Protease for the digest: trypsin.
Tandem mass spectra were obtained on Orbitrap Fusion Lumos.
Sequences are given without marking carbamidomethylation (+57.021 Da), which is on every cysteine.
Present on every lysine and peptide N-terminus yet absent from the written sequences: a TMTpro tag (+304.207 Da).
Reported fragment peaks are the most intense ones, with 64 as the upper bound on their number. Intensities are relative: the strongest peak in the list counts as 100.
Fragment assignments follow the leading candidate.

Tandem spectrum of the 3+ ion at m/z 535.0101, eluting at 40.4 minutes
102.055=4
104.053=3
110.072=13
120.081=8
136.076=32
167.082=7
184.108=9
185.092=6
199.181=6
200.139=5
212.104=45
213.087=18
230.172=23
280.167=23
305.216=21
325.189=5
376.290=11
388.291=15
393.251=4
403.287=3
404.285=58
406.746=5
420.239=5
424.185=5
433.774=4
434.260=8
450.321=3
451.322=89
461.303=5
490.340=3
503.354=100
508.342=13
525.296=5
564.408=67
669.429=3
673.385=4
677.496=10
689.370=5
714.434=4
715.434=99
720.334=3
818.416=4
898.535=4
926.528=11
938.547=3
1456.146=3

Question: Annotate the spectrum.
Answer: 503.354 b2, 715.434 b4, 451.322 y1, 564.408 y2, 404.285 b1, 212.104 internal-PN, 305.216 intact tag, 213.087 internal-PD, 376.290 a1, 926.528 b6, 677.496 y3, 184.108 internal-PN-CO, 185.092 internal-PD-CO, 424.185 internal-PDPN, 325.189 internal-PNI, 898.535 a6

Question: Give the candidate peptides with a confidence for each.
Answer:
* VVPDPNIIK 0.99